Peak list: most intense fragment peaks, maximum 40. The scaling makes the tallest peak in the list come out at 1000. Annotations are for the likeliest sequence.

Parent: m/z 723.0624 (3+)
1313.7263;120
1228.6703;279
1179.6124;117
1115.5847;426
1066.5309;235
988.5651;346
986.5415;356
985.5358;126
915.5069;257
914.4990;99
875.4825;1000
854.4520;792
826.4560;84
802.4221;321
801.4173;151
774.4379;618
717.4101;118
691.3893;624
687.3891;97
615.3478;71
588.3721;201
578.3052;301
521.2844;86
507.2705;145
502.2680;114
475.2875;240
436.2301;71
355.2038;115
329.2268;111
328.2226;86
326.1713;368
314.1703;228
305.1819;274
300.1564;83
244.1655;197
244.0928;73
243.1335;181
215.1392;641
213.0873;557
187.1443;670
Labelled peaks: 305.18 (y3), 475.29 (y5), 588.37 (y6), 717.41 (y7), 774.44 (y8), 875.48 (y9), 988.57 (y10), 1313.73 (y13), 436.23 (b4), 507.27 (b5), 578.31 (b6), 691.39 (b7), 854.45 (b8), 1066.53 (b10), 1179.61 (b11), 826.46 (a8), 187.14 (LT-CO internal), 213.09 (PD internal), 215.14 (LT internal), 243.13 (EL internal), 300.16 (GEL internal), 326.17 (PDL internal), 328.22 (LLT internal)
Best candidate: GIHQAALYPDLLTGELGLSAK
How sure: 0.99
Lower-ranked matches: n/a
Elemental formula: C98H159N25O30
Calculated mass: 2166.1685 Da
Precursor error: -1.4 ppm
Share of listed intensity explained: 72%
Bonds covered: 13 of 20
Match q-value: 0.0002
Protein match: Alpha/beta hydrolase fold-3 domain-containing protein (BJF96_g8866, A0A2J8FSD8)
Protein positions: 195-215
Protein's organism: Verticillium dahliae
Order taken from the database: G1-Q4, P9-D10, G17-L18, S19-K21

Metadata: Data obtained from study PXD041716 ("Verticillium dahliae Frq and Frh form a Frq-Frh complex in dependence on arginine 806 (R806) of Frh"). Organism: Verticillium dahliae JR2. Conditions of this sample: strain: JR2; material: mycelium; medium: simulated xylem medium; time: 2 days; extract: GFP pull-down eluate. The peptides result from digestion with trypsin. Data were collected on Q Exactive HF. Multiply charged fragments may be listed at their singly charged m/z, since the data were charge-deconvoluted.